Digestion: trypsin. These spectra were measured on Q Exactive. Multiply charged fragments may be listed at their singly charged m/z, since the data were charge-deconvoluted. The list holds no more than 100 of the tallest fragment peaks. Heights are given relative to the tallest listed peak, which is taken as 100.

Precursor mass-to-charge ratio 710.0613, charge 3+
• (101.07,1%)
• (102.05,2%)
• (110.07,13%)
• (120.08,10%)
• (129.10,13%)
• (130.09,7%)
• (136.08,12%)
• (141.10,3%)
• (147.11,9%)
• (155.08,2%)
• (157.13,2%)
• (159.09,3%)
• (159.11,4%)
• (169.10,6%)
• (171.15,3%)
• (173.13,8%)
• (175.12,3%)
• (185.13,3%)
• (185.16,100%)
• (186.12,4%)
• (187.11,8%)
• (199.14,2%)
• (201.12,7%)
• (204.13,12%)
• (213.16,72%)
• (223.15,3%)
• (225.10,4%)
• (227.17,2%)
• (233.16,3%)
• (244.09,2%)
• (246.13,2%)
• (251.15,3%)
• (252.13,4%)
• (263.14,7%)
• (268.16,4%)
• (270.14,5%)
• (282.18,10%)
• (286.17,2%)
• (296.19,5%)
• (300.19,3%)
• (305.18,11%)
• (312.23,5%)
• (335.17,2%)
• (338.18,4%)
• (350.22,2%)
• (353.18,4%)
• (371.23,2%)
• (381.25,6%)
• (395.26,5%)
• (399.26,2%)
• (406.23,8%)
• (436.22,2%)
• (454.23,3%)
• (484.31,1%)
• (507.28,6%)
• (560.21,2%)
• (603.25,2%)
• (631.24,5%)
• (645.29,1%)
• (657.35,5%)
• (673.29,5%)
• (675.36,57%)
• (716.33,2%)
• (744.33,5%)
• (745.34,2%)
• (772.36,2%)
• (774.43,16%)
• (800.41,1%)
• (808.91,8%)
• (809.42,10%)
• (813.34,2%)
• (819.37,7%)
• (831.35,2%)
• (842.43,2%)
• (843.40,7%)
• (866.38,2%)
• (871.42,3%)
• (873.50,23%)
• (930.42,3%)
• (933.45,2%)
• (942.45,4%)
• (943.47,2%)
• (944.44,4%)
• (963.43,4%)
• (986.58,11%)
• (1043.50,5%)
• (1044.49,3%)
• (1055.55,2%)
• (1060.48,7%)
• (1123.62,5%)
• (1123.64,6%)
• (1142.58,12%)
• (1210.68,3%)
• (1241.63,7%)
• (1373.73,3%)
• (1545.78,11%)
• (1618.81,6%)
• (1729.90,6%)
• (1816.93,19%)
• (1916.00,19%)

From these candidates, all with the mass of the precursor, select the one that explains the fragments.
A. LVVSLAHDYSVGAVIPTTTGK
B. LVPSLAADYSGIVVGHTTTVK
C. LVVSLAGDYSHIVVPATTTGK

C.

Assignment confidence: very strong
Peak labels:
* 147.11 = y1
* 204.13 = y2
* 305.18 = y3
* 406.23 = y4
* 507.28 = y5
* 675.36 = y7
* 774.43 = y8
* 873.50 = y9
* 986.58 = y10
* 1123.64 = y11
* 1210.68 = y12
* 1373.73 = y13
* 1545.78 = y15
* 808.91 = y16^2+
* 1729.90 = y17
* 1816.93 = y18
* 1916.00 = y19
* 213.16 = b2
* 312.23 = b3
* 399.26 = b4
* 1142.58 = b11
* 129.10 = y1-H2O
* 130.09 = y1-NH3
* 186.12 = y2-H2O
* 187.11 = y2-NH3
* 657.35 = y7-H2O
* 800.41 = y16-NH3^2+
* 381.25 = b4-H2O
* 185.16 = a2
* 141.10 = internal-PA-CO
* 157.13 = internal-LA-CO
* 169.10 = internal-PA
* 171.15 = internal-VV-CO
* 173.13 = internal-SL-CO
* 185.13 = internal-LA
* 199.14 = internal-VV
* 201.12 = internal-SL
* 223.15 = internal-HI-CO
* 225.10 = internal-SH
* 244.09 = internal-AGD
* 251.15 = internal-HI
* 252.13 = internal-PAT-H2O
* 268.16 = internal-VPA
* 270.14 = internal-PAT
* 282.18 = internal-VSL-H2O
* 286.17 = internal-VVS
* 296.19 = internal-VVP
* 300.19 = internal-VSL
* 338.18 = internal-SHI
* 350.22 = internal-HIV
* 371.23 = internal-VSLA
* 110.07 = imm H
* 136.08 = imm Y
* 809.42 = y16^2+ iso1